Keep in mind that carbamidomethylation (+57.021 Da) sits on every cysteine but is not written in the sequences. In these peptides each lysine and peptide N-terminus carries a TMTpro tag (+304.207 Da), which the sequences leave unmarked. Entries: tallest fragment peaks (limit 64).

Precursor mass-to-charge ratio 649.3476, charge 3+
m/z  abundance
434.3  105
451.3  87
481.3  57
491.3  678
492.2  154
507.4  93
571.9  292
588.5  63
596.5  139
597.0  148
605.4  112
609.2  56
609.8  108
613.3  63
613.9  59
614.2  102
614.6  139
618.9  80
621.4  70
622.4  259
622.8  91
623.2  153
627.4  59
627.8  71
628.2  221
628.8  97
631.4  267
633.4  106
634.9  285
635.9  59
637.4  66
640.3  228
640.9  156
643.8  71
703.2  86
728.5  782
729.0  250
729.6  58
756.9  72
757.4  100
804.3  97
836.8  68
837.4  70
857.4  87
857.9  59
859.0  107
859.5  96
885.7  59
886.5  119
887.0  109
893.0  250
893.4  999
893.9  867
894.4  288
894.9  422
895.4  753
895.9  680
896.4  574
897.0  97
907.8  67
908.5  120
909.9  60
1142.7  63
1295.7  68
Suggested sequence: EKFETPDGCVR - 0.99
Modifications: only the fixed ones; Elemental formula: C72[13C]14H138N18[15N]4O26S; Share of listed intensity explained: 23%; Cleavages seen: 6 of 10; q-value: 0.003; Organism: Streptomyces formicae; Residues whose order the peaks leave open: E1-F3, P6-D7, G8-C9
Peak identities: {"491.3": "y4", "703.2": "y6", "804.3": "y7", "507.4": "b3++", "1142.7": "b4", "571.9": "b4++", "622.4": "b5++", "728.5": "b7++", "836.8": "b9++", "886.5": "b10++", "613.3": "b5-H2O++", "434.3": "y3 or b1", "492.2": "y4 M+1"}

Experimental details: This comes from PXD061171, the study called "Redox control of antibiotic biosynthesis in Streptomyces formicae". Sample species: Streptomyces formicae. The sample: material: whole-cell biomass; medium: SFM agar; time: 5 days growth. Protease for the digest: trypsin. Fragmentation was carried out by CID, with Orbitrap Eclipse as the instrument. Expect fragment mass errors of up to 0.5 m/z.